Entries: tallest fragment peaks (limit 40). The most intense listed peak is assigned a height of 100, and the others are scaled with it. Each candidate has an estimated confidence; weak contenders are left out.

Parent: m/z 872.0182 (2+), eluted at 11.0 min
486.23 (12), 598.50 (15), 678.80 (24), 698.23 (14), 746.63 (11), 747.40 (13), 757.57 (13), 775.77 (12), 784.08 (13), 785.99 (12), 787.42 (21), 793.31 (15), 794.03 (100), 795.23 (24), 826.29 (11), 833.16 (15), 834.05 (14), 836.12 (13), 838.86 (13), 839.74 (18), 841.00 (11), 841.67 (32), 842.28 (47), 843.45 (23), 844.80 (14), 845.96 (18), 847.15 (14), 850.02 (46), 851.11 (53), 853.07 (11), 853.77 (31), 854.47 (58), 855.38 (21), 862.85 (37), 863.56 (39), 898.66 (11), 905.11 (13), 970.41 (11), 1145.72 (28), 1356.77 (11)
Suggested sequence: (tmt)-K(tmt)AEATGEK(ac)RPR
Confidence: 90%
Molecular formula: C69[13C]8H133N21[15N]2O22 | Calculated monoisotopic mass: 1742.0205 Da | Bonds covered: 2 of 10 | Measured neutral mass: 1742.022 Da | Residues the ladder does not order: K1-E3, A4-E7, K8-R11
What each peak is: 598.50 is y4; 787.42 is b3; 862.85 is prec-H2O²⁺; 1145.72 is b7

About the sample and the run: Organism: Homo sapiens. Cell lysates digested, acetyl-lysine peptides enriched with an antibody, TMT-10plex labelled with a pooled bridge channel, analysed by LC-MS/MS on an Orbitrap Fusion. The protease used was trypsin. Spectra from Orbitrap Fusion, fragmentation method CID. Expect fragment mass errors of up to 0.5 m/z.